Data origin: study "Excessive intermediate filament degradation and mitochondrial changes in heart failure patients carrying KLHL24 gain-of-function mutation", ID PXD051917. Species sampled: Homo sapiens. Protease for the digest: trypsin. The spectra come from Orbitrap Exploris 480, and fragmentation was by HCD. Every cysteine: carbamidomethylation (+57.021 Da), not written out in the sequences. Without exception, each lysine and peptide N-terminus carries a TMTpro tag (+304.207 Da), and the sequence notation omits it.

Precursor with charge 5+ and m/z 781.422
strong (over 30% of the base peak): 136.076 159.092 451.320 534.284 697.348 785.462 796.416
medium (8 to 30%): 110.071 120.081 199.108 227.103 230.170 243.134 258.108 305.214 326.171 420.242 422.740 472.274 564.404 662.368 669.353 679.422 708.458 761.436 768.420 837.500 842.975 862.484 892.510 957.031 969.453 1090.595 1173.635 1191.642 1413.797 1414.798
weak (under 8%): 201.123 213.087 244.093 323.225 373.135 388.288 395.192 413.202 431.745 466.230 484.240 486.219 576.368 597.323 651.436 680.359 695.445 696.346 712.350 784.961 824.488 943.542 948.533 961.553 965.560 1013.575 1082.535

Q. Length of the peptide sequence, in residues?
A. 26 residues.

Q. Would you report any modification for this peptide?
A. None to report.

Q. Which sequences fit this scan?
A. {"DNYVPEVSALDQEIIEVDPDTKEMLK": 0.99}

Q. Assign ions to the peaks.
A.
ion	m/z
b3+	697.348
y8++	785.462
b4+	796.416
b2+	534.284
y1+	451.320
imm Y	136.076
internal PE	227.103
y2+	564.404
a3+	669.353
internal VPE	326.171
y9++	842.975
y6++	679.422
y11++	957.031
a4+	768.420
cleaved tag	305.214
b1+	420.242
y10++	892.510
internal QE	258.108
internal EI	243.134
internal PE-CO	199.108
internal DQE	373.135
internal PEVSAL	597.323
internal PEVS	413.202
y3+	695.445
y4+	824.488
internal LDQE	486.219
y12++	1013.575
internal DQ	244.093
internal PEVSA	484.240
internal DP	213.087
Apparently also in the isolation window: EEVVTVETWQEGSLK (3+), giving y3+ 651.436, b3+ 662.368, y4+ 708.458, b4+ 761.436, y5+ 837.500, b5+ 862.484, b6+ 961.553, y6+ 965.560, b7+ 1090.595, b8+ 1191.642